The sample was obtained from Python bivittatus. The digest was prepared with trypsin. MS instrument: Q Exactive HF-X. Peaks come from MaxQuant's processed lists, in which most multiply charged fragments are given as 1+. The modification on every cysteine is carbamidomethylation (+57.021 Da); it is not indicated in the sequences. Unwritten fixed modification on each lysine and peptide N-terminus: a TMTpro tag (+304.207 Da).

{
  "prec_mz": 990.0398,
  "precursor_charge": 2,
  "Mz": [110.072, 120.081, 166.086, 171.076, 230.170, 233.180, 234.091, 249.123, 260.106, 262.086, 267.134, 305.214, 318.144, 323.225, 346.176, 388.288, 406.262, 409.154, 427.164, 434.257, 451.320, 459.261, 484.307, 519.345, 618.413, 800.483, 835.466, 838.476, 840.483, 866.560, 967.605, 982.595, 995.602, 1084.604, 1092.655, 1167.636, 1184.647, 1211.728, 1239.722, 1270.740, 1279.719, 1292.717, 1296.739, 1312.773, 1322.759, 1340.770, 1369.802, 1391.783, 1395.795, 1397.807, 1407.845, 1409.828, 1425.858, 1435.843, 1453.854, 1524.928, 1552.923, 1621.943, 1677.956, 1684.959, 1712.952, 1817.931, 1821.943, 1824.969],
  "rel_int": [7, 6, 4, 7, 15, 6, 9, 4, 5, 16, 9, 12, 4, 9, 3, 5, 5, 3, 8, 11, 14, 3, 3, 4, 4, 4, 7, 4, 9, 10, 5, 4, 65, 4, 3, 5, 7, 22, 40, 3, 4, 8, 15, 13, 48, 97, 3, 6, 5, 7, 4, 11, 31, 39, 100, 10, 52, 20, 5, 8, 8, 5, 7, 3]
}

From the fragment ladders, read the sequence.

With m/z 990.0398 and charge 2+, the precursor has a neutral mass of 1978.065 Da.

y series from the C-terminal end, starting value H2O + H+ (19.018):
y1 166.086: +147.068 = F
y2 267.134: +101.048 = T
y3 427.164: +160.030 = C(+57.02)
From the end of the y ladder to the whole peptide (MH+): 1551.91 = an unresolved gap

b ladder, starting at 1.007 for a proton, read from the N-terminus:
b1 434.257: +433.250 = E with the terminal +304.21
b2 866.560: +432.303 = K(+304.21)
b3 995.602: +129.042 = E
b4 1092.655: +97.053 = P
b5 1239.722: +147.067 = F
b6 1340.770: +101.048 = T
b7 1453.854: +113.084 = L/I
b8 1552.923: +99.069 = V
b9 1712.952: +160.029 = C(+57.02)
Difference between MH+ less water and the last b ion: 248.11 = a gap consistent with F + T

The peptide assignment is EKEPFTLVCTF, for which the calculated mass is 1978.073 Da. The steps do not tell L from I, so the letters chosen there are not shown by the ladders.

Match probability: 0.99
Identified fragments:
120.081  F immonium
166.086  y1+
234.091  internal CT-CO
249.123  y2-H2O+
260.106  internal VC
262.086  internal CT
267.134  y2+
305.214  whole tag
346.176  internal PFT
406.262  a1+
409.154  y3-H2O+
427.164  y3+
434.257  b1+
459.261  internal PFTL
866.560  b2+
967.605  a3+
995.602  b3+
1092.655  b4+
1211.728  a5+
1239.722  b5+
1312.773  a6+
1322.759  b6-H2O+
1340.770  b6+
1425.858  a7+
1435.843  b7-H2O+
1453.854  b7+
1524.928  a8+
1552.923  b8+
1684.959  a9+
1712.952  b9+